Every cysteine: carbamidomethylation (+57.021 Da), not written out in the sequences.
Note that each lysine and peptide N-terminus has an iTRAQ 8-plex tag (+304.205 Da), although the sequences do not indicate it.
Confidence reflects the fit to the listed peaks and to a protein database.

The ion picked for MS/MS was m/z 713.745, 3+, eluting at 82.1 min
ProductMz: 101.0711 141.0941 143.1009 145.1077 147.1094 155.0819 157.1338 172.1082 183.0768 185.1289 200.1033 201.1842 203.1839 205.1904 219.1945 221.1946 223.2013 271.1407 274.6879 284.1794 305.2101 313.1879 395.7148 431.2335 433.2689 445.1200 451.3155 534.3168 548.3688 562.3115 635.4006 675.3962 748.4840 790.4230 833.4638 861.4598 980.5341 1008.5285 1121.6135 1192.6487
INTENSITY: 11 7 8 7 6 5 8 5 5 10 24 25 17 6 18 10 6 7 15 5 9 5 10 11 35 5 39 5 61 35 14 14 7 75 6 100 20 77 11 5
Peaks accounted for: 451.3155 is y(1) | 548.3688 is y(2) | 274.6879 is y(2)++ | 635.4006 is y(3) | 748.4840 is y(4) | 433.2689 is b(1) | 562.3115 is b(2) | 675.3962 is b(3) | 790.4230 is b(4) | 861.4598 is b(5) | 1008.5285 is b(6) | 1121.6135 is b(7) | 1192.6487 is b(8) | 534.3168 is a(2) | 833.4638 is a(5) | 980.5341 is a(6) | 157.1338 is int LA-CO | 172.1082 is int AQ-CO | 185.1289 is int LA | 200.1033 is int AQ | 271.1407 is int AQA | 313.1879 is int LAQ | 101.0711 is immonium Q | 305.2101 is cleaved tag
Best candidate: QELDAFLAQALSPK, probability 0.99
Backbone bonds with an ion: 12 of 13
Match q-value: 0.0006
Neutral mass: 2138.213 Da

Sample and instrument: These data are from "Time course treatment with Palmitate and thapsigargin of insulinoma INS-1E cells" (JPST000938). The origin of the sample is Rattus rattus. Sample conditions: material: INS-1E insulinoma cells; strain: INS-1E. Protease used: trypsin. Acquisition: HCD on LTQ Orbitrap Velos.